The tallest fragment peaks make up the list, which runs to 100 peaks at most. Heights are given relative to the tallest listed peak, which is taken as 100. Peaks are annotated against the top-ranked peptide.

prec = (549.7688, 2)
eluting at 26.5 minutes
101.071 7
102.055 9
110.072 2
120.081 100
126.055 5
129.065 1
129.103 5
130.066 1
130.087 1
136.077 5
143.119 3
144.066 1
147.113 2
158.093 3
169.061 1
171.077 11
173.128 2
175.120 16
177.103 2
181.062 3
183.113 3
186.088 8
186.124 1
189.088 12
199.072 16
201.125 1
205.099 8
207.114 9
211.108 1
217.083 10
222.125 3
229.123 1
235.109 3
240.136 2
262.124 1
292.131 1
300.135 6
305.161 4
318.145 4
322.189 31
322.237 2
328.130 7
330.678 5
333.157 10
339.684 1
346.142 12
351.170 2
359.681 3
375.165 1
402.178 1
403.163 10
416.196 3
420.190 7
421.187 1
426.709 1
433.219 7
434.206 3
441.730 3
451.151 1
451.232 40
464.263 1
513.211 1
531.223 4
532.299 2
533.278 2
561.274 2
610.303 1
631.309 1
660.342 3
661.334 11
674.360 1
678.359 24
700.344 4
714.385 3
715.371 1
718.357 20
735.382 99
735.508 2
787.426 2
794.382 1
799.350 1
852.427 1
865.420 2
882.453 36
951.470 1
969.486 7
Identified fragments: immonium Q (101.071); a1 (102.055); immonium F (120.081); y1-NH3 (158.093); y1 (175.120); int FG-CO (177.103); int GQ (186.088); a2 (189.088); b2-H2O (199.072); int FG (205.099); int SF-CO (207.114); b2 (217.083); int SF (235.109); int SFG (292.131); y2-NH3 (305.161); y2 (322.189); y5-H2O++ (330.678); int FGQ (333.157); y5++ (339.684); b3-H2O (346.142); y6-NH3++ (359.681); b4-H2O (403.163); int SFGQ (420.190); y3-H2O (433.219); y3-NH3 (434.206); y7++ (441.730); y3 (451.232); b5-H2O (531.223); y4-NH3 (533.278); y5-NH3 (661.334); y5 (678.359); y6-NH3 (718.357); y6 (735.382); y7-NH3 (865.420); y7 (882.453); y8-H2O (951.470); y8 (969.486)
Best match: ESFGQVEFR
Confidence in the match: 99%
Not ruled out: none
Modifications: none; Calculated monoisotopic mass: 1097.5142 Da; Precursor mass error: +8.1 ppm; Intensity explained: 83%; Cleavages seen: 7 of 8; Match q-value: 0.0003; Protein match: Uncharacterized protein (C3Y92_18710, A0A4P6HQS7); Position in protein: 24-32; Stretches of unproven order: Q5-V6

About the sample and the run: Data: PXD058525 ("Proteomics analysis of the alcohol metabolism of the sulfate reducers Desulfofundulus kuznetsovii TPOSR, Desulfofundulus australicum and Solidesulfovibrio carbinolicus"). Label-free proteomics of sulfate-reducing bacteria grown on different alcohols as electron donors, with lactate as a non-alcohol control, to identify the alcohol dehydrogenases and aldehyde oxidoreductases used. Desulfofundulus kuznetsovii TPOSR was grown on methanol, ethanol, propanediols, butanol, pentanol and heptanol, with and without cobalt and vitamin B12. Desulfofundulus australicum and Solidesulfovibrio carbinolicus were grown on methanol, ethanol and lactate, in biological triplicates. Sample conditions: material: cells; genotype: wild type; treatment: electron donor: methanol; dose: 20 mM; medium: sulfate basal medium with cobalt and vitamin B12; time: mid-exponential phase. Proteolytic enzyme: trypsin. The measurements used Orbitrap Exploris 480 as the mass spectrometer and HCD for fragmentation.